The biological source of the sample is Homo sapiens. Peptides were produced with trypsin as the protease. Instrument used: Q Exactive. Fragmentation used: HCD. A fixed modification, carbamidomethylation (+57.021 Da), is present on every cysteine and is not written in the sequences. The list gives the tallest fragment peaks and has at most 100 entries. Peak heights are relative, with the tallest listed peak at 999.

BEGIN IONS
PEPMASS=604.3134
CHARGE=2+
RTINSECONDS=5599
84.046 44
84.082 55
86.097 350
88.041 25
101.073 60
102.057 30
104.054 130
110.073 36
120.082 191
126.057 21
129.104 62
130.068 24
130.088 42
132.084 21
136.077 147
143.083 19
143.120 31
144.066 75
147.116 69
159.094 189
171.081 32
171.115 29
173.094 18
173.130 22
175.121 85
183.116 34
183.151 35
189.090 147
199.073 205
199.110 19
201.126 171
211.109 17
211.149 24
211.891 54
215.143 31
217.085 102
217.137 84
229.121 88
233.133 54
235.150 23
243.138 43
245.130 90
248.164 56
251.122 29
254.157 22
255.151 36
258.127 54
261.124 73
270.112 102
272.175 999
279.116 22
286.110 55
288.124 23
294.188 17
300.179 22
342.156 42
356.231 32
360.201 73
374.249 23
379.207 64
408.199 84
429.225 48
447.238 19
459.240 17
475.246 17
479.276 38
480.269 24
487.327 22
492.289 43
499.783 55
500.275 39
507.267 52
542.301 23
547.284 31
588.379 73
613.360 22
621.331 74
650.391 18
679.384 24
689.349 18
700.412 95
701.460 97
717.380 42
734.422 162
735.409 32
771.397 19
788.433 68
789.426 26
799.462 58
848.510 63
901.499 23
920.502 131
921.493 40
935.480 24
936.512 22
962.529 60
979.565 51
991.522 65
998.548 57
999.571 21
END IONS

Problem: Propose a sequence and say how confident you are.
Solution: DTAWLEIMTK
Conf.: very high, 99%

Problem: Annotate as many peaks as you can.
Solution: 86.097 (imm. L/I), 199.073 (b2-H2O+), 159.094 (imm. W), 734.422 (y6+), 189.090 (a2+), 920.502 (y7+), 104.054 (imm. M), 217.085 (b2+), 270.112 (b3-H2O+), 621.331 (y5+), 147.116 (y1+), 379.207 (y3+), 129.104 (y1-H2O+), 248.164 (y2+), 84.082 (imm. K-NH3), 84.046 (imm. E-H2O), 492.289 (y4+), 130.088 (y1-NH3+), 102.057 (imm. E), 88.041 (a1+), 288.124 (b3+)

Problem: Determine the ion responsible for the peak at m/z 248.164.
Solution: m/z 248.164 corresponds to y2+, i.e. the last 2 residues (TK), charge 1+.

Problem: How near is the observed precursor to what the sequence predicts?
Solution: A theoretical m/z of 604.3050 puts the error at +13.9 ppm.

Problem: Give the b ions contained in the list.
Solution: b2 and b3.